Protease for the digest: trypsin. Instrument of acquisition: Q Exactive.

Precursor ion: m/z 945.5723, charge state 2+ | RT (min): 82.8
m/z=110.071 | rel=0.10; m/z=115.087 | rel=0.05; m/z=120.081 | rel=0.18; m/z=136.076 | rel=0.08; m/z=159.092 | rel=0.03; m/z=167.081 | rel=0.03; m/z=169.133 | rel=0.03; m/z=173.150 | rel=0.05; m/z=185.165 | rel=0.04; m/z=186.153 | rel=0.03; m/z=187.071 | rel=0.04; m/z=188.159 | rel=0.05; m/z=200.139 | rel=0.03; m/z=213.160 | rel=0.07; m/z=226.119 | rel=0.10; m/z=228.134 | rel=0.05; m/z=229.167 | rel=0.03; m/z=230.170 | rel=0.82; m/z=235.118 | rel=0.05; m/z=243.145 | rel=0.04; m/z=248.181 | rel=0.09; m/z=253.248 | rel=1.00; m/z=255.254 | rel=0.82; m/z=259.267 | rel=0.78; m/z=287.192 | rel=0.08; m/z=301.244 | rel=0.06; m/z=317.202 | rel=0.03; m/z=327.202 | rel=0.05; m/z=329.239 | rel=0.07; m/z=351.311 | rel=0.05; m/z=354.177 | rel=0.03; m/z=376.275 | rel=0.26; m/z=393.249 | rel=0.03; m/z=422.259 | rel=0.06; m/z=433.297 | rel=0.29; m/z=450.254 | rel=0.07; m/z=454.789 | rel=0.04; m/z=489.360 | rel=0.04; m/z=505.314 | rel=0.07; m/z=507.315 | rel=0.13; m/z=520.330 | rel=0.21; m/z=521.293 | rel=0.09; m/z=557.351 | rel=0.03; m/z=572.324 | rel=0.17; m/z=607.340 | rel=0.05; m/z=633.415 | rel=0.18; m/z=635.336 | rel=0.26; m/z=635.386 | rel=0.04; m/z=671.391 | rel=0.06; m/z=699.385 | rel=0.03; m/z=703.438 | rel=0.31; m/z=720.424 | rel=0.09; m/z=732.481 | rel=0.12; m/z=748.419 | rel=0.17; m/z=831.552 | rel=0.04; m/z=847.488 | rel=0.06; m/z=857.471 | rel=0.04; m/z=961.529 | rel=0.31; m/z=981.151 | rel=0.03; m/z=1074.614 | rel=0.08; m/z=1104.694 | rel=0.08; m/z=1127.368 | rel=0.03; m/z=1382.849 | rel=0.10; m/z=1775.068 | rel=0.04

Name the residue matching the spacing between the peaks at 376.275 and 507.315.
With a residue mass of 131.040, methionine (M) matches the gap of 131.040.

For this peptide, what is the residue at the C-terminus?
Lysine (K).

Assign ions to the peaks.
376.275 -> y(1) +K[TMT6plex], 507.315 -> y(2) +M, 703.438 -> y(4) +PV, 287.192 -> b(1) +[TMT6plex]-G, 450.254 -> b(2) +Y, 521.293 -> b(3) +A, 635.336 -> b(4) +N, 748.419 -> b(5) +L, 847.488 -> b(6) +V, 961.529 -> b(7) +N, 1074.614 -> b(8) +L, 422.259 -> a(2), 607.340 -> a(4), 720.424 -> a(5), 327.202 -> internal NLV, 136.076 -> imm Y, 230.170 -> intact tag

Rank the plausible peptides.
[TMT6plex]-GYANLVNLIPVMK[TMT6plex] [99%]

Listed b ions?
b1, b2, b3, b4, b5, b6, b7 and b8.

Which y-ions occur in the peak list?
y1, y2 and y4.

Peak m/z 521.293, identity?
That peak, m/z 521.293, is b(3): the first 3 residues (GYA), charge 1+.

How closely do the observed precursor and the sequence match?
Theoretical m/z 945.5680; mass error +4.6 ppm.